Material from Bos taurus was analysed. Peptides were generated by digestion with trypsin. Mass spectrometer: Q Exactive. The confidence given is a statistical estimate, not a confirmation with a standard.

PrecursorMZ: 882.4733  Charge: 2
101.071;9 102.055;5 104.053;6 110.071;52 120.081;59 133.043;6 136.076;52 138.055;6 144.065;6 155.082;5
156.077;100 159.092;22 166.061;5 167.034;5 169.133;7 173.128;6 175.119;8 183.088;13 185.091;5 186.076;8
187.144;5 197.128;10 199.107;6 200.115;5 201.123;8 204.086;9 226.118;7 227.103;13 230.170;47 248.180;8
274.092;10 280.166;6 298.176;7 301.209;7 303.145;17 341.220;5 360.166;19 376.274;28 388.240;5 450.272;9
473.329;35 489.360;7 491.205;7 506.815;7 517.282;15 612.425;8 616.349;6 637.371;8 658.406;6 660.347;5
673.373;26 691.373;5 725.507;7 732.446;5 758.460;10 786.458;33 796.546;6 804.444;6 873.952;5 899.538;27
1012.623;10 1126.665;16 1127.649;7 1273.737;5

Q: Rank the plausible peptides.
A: [TMT6plex]-ASEVGLLLNFMGFH, confident

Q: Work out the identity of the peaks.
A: 102.055 Imm-E, 104.053 Imm-M, 110.071 Imm-H, 120.081 Imm-F, 156.077 y1, 230.170 intact tag, 301.209 b1, 303.145 y2, 341.220 internal LLN, 360.166 y3, 388.240 b2, 491.205 y4, 517.282 b3, 616.349 b4, 673.373 b5, 758.460 a6, 786.458 b6, 873.952 precursor-NH3^2+, 899.538 b7, 1012.623 b8, 1126.665 b9, 1273.737 b10